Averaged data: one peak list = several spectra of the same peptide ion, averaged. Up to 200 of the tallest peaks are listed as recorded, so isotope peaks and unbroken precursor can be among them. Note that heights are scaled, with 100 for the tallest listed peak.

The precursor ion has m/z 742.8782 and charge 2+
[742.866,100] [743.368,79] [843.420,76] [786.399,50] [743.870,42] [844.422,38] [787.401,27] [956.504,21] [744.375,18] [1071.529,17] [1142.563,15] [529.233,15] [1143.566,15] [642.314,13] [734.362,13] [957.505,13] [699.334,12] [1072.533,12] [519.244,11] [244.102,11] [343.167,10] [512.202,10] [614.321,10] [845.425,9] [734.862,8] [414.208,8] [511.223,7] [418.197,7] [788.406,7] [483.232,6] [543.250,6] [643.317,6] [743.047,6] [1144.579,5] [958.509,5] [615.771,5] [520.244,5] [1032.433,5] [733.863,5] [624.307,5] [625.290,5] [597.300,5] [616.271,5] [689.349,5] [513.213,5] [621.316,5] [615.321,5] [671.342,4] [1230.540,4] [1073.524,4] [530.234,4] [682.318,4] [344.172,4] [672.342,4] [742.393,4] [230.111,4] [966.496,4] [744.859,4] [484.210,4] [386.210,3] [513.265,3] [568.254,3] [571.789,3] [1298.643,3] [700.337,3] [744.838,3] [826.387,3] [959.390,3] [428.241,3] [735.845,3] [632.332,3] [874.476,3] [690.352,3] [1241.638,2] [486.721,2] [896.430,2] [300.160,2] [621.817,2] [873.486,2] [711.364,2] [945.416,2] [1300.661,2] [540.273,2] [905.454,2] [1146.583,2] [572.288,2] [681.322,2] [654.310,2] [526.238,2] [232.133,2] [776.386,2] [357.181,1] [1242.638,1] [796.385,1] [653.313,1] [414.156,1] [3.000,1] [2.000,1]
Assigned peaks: 232.133 (y2), 418.197 (y4), 519.244 (y5), 632.332 (y6), 689.349 (y7), 786.399 (y8), 843.420 (y9), 956.504 (y10), 1071.529 (y11), 1142.563 (y12), 571.789 (y12^2), 1241.638 (y13), 621.316 (y13^2), 1298.643 (y14), 244.102 (b2), 343.167 (b3), 414.208 (b4), 529.233 (b5), 642.314 (b6), 699.334 (b7), 796.385 (b8), 966.496 (b10), 614.321 (y6-18), 671.342 (y7-18), 826.387 (y9-17), 511.223 (b5-18), 624.307 (b6-18), 681.322 (b7-18), 386.210 (a4), 733.863 (precursor-18^2), 734.362 (precursor-17^2), 742.866 (precursor^2), 344.172 (b3+i), 520.244 (y5+i), 530.234 (b5+i), 572.288 (y12^2+i), 615.321 (y6-18+i), 621.817 (y13^2+i), 643.317 (b6+i), 672.342 (y7-18+i), 690.352 (y7+i), 700.337 (b7+i), 734.862 (precursor-17^2+i), 743.368 (precursor^2+i), 743.870 (precursor^2+2i), 744.375 (precursor^2+3i), 787.401 (y8+i), 788.406 (y8+2i), 844.422 (y9+i), 845.425 (y9+2i), 957.505 (y10+i), 958.509 (y10+2i), 1072.533 (y11+i), 1073.524 (y11+2i), 1143.566 (y12+i), 1144.579 (y12+2i), 1242.638 (y13+i)
Shortlist: {"WGVADLGPGLTGEGR": "99%"}
Mods: none | Theoretical neutral mass: 1483.7419 Da | Intensity explained: 85% | Order taken from the database: G12-E13, G14-R15

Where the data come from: Derived from Zea mays. Fragmentation by CID.